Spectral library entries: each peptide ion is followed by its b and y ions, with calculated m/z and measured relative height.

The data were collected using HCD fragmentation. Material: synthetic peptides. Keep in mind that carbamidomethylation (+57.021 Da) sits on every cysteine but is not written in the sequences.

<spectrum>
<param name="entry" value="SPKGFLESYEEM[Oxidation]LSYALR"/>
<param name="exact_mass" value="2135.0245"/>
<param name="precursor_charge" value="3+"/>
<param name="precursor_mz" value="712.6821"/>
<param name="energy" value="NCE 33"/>
<peak_mz>157.10 175.12 185.09 288.20 313.19 359.24 380.21 423.72 435.23 517.28 522.30 569.77 609.34 630.36 634.30 707.81 722.42 759.40 810.38 846.44 869.45 998.50 1009.50 1127.54 1138.54 1267.58</peak_mz>
<rel>0.05 0.23 0.06 0.12 0.04 0.20 0.01 0.04 0.04 0.09 0.38 0.04 1.00 0.13 0.05 0.04 0.53 0.22 0.13 0.27 0.22 0.20 0.13 0.08 0.09 0.05</rel>
<ion>"b3++" "y1" "b2" "y2" "b3" "y3" "b7++" "b8++" "y7++" "b5" "y4" "b10++" "y5" "b6" "b11++" "b12++" "y6" "b7" "y13++" "b8" "y7" "y8" "b9" "y9" "b10" "b11"</ion>
</spectrum>

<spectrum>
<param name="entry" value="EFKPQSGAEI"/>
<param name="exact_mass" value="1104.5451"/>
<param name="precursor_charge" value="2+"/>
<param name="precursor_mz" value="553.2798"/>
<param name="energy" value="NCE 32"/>
<peak_mz>132.10 261.14 277.12 332.18 405.21 476.24 502.27 630.32 701.35 717.36 774.38 829.44 845.42 974.46 976.51</peak_mz>
<rel>1.00 0.10 0.06 0.03 0.07 0.05 0.03 0.08 0.24 0.06 0.11 0.35 0.33 0.35 0.03</rel>
<ion>"y1" "y2" "b2" "y3" "b3" "y5" "b4" "b5" "y7" "b6" "b7" "y8" "b8" "b9" "y9"</ion>
</spectrum>

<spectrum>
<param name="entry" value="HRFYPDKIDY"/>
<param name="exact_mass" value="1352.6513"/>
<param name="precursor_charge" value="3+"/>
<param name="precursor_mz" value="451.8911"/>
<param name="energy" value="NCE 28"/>
<peak_mz>147.59 182.08 221.12 294.17 297.11 302.65 351.18 375.69 408.69 410.19 441.24 457.22 472.74 529.28 530.75 538.29 586.80 604.30 608.80 653.31 701.35 750.37 816.38 913.43 944.47 1060.50</peak_mz>
<rel>0.10 0.74 0.17 0.17 0.55 0.64 0.09 0.46 0.39 0.02 0.24 0.02 1.00 0.79 0.09 0.12 0.99 0.83 0.12 0.19 0.02 0.66 0.43 0.02 0.19 0.01</rel>
<ion>"b2++" "y1" "b3++" "b2" "y2" "b4++" "b5++" "y6++" "b6++" "y3" "b3" "y7++" "b7++" "b8++" "y8++" "y4" "b9++" "b4" "y9++" "y5" "b5" "y6" "b6" "y7" "b7" "y8"</ion>
</spectrum>

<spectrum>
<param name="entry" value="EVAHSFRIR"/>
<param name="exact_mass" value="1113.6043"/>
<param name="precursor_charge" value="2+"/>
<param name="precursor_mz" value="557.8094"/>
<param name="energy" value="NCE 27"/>
<peak_mz>175.12 229.12 288.20 408.24 437.21 443.75 470.75 493.29 591.37 678.40 827.42 886.50 940.50</peak_mz>
<rel>0.89 0.17 0.11 0.39 0.17 0.72 0.11 1.00 0.17 0.28 0.22 0.17 0.44</rel>
<ion>"y1" "b2" "y2" "y6++" "b4" "y7++" "b8++" "y8++" "y4" "y5" "b7" "y7" "b8"</ion>
</spectrum>